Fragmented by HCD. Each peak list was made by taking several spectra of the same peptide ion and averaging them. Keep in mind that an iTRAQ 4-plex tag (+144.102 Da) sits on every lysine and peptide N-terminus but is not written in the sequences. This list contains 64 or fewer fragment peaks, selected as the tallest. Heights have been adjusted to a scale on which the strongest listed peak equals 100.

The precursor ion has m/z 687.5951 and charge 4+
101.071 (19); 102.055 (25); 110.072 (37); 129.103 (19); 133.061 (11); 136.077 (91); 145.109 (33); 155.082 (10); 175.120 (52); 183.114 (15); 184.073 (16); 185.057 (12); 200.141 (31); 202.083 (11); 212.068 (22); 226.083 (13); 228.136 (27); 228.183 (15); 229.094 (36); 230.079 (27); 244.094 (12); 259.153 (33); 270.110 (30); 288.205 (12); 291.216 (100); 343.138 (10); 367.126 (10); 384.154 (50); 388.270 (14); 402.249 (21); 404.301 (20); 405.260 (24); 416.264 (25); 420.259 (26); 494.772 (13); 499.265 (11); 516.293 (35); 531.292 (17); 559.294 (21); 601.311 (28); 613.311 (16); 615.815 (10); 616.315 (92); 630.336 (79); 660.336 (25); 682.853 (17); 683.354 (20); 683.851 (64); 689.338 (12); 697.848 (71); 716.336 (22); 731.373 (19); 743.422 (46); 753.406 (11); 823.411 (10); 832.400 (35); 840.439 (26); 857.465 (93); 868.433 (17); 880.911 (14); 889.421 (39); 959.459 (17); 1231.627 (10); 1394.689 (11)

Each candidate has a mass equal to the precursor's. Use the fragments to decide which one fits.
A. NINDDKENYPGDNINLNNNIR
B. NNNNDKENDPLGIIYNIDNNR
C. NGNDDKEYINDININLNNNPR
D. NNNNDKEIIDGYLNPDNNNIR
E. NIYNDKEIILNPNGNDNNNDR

NINDDKENYPGDNINLNNNIR, option A. Count the b and y ions that match: 18 for A, 7 for B, 3 for C, 10 for D and 2 for E.

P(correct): 99%
Ion assignments:
y7	857.465
b8^2	616.315
imm Y	136.077
y5	630.336
b9^2	697.848
y1	175.120
PGDN internal	384.154
y6	743.422
b13^2	889.421
NN internal	229.094
y4	516.293
b12^2	832.400
whole tag	145.109
b1	259.153
IN-CO internal	200.141
PGD internal	270.110
b4	601.311
IN internal	228.136
ND internal	230.079
y7-NH3	840.439
imm E	102.055
b5	716.336
b7^2	559.294
y3	402.249
y5-NH3	613.311
b13-NH3^2	880.911
EN-H2O internal	226.083
b6^2	494.772
EN internal	244.094
b9-NH3^2	689.338
y2	288.205
b9	1394.689
ND-CO internal	202.083
y4-NH3	499.265
b8	1231.627
NNN internal	343.138
PG internal	155.082